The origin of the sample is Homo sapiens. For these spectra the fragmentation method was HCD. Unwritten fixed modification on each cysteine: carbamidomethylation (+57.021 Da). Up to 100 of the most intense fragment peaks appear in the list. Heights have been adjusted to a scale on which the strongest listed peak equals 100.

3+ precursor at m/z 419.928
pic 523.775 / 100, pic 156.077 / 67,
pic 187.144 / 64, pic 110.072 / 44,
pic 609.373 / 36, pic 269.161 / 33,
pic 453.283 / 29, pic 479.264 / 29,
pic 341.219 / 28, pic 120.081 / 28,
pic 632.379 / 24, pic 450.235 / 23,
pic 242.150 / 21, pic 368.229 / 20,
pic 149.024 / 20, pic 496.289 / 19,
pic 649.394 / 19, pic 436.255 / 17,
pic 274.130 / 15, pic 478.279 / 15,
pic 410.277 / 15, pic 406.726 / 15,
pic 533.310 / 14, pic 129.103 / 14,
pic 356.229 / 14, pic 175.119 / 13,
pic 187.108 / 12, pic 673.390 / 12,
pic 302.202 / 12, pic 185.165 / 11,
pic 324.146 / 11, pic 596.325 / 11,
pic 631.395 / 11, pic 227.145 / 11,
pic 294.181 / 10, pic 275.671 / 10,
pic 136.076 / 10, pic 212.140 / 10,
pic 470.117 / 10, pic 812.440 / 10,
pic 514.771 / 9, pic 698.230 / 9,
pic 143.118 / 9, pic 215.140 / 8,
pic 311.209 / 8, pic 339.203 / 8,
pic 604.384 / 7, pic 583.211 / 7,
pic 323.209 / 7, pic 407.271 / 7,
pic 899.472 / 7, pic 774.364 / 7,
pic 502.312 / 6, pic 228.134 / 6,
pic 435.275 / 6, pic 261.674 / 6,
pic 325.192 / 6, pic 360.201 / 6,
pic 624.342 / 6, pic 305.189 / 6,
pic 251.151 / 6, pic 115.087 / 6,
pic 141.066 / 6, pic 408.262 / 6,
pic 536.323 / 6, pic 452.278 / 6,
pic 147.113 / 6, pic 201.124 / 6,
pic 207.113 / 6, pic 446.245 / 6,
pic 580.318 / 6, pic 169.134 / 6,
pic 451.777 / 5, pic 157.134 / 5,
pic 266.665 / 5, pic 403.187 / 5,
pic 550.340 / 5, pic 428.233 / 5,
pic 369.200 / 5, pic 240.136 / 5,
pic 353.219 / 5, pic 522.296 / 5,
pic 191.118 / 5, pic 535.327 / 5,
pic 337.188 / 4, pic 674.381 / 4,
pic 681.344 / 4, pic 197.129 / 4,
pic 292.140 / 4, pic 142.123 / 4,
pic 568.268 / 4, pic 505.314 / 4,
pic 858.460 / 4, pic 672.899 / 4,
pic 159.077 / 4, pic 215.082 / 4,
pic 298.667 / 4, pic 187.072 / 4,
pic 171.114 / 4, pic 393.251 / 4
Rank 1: QKVPPVLQVLH
Confidence: very high
Modifications: none
Molecular formula: C59H100N16O14
Calculated mass: 1256.7605 Da
Share of listed intensity explained: 40%
Bonds covered: 8 of 10
Species: Homo sapiens
Peak assignments:
156.077,y1+ +H
269.161,y2+ +L
368.229,y3+ +V
496.289,y4+ +Q
609.373,y5+ +L
305.189,y5++
451.777,y8++ +PPV
356.229,b3+ +QKV
453.283,b4+ +P
227.145,b4++
550.340,b5+ +P
275.671,b5++
251.151,y2-H2O+
478.279,y4-H2O+
479.264,y4-NH3+
240.136,b2-NH3+
339.203,b3-NH3+
435.275,b4-H2O+
436.255,b4-NH3+
533.310,b5-NH3+
266.665,b5-H2O++
631.395,b6-H2O+
632.379,b6-NH3+
294.181,int. VPP
341.219,int. VLQ
393.251,int. VPPV
535.327,int. PPVLQ
110.072,imm(H)
452.278,y8++ 13C